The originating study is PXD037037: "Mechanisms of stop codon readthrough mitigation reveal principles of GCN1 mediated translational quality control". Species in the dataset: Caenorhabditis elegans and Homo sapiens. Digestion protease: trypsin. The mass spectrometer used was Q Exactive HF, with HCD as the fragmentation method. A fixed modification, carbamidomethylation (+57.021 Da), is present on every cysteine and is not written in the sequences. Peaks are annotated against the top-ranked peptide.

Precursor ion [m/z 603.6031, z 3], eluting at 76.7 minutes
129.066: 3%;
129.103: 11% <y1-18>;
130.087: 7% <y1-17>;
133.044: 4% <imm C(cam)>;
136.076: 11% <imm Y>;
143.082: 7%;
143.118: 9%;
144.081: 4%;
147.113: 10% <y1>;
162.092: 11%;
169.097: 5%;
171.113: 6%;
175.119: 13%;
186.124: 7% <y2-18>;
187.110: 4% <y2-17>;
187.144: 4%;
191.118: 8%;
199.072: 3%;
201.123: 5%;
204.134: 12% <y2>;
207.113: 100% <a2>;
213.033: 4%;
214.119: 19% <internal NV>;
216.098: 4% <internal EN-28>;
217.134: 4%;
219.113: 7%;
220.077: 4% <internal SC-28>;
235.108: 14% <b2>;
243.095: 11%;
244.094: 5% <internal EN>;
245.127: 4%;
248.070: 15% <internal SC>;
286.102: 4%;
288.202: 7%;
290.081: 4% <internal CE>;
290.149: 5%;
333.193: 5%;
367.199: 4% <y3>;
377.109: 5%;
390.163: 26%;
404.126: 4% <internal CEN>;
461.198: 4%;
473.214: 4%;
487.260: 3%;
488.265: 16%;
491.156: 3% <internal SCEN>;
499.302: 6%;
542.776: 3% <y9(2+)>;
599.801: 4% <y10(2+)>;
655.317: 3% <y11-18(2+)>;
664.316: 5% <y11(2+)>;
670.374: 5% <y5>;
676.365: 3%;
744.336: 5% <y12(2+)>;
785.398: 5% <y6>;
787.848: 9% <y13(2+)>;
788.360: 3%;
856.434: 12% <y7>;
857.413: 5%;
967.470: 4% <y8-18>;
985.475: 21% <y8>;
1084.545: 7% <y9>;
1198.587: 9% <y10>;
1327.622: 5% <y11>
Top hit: SFSCENVEADRFYGK (confidence 99%)
Mods: only the fixed ones; Molecular formula: C78H113N21O27S; Monoisotopic mass: 1807.7835 Da; Precursor error: +2.2 ppm; Explained intensity: 62%; Bond coverage: 12 of 14; Taxon: Caenorhabditis elegans; Precursor neutral mass: 1807.787 Da; Order not shown by the fragments: S1-F2, R11-F12